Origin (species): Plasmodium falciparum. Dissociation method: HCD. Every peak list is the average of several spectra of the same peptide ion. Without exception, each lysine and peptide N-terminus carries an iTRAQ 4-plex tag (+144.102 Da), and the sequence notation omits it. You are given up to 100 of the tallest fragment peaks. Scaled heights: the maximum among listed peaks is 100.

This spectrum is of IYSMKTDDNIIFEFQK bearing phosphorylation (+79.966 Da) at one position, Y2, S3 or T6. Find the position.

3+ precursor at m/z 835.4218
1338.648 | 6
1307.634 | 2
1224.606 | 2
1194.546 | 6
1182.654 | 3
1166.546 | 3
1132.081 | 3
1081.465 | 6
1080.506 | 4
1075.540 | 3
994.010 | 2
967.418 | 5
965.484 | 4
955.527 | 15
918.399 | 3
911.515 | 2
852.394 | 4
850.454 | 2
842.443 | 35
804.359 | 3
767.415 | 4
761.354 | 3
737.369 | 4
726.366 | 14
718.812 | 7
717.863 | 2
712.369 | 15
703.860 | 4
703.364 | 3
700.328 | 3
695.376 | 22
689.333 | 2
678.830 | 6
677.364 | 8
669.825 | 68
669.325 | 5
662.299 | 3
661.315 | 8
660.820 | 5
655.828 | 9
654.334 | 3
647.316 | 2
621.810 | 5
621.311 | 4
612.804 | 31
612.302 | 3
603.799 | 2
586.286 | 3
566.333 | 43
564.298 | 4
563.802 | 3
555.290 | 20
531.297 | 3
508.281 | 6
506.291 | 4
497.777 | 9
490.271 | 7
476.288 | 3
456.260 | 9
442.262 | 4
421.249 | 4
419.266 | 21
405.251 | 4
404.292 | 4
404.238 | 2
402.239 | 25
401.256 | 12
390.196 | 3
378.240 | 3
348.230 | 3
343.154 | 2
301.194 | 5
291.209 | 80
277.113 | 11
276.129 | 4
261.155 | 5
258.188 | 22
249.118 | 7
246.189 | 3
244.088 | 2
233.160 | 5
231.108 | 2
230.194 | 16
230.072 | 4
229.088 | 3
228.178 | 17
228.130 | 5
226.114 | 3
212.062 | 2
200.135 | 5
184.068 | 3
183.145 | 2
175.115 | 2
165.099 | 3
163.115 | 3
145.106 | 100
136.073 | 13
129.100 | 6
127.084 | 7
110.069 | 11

The peptide is IYSMKT[+79.9663]DDNIIFEFQK; the site is T6. T6 accounts for b5^2+ at 456.260, b3 at 508.281 and b5 at 911.515, which S3 cannot do. Ion evidence (b2 at 421.249, b5^2+ at 456.260 and b3 at 508.281) fits T6, not Y2.

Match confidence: firm, 98%
Fragment assignments: imm(Y) 136.07, cleaved tag 145.11, NI-CO internal 200.14, NI internal 228.13, DN internal 230.07, a1 230.19, IF-CO internal 233.16, FE-CO internal 249.12, b1 258.19, IF internal 261.16, FQ internal 276.13, FE internal 277.11, y1 291.21, DNI internal 343.15, IFE internal 390.20, y2-H2O 401.26, y2-NH3 402.24, MK internal 404.24, y2 419.27, b2 421.25, b5^2+ 456.26, b3-H2O 490.27, b6-H3PO4^2+ 497.78, b3 508.28, b7-H3PO4^2+ 555.29, y3 566.33, b8-H3PO4^2+ 612.80, b4-H2O 621.31, YSMK internal 654.33, b9-H3PO4^2+ 669.83, y4-H2O 677.36, y4 695.38, b9^2+ 718.81, b10-H3PO4^2+ 726.37, y5 842.44, b5 911.52, y6 955.53, y8 1182.65, b8-H3PO4 1224.61, b9-H3PO4 1338.65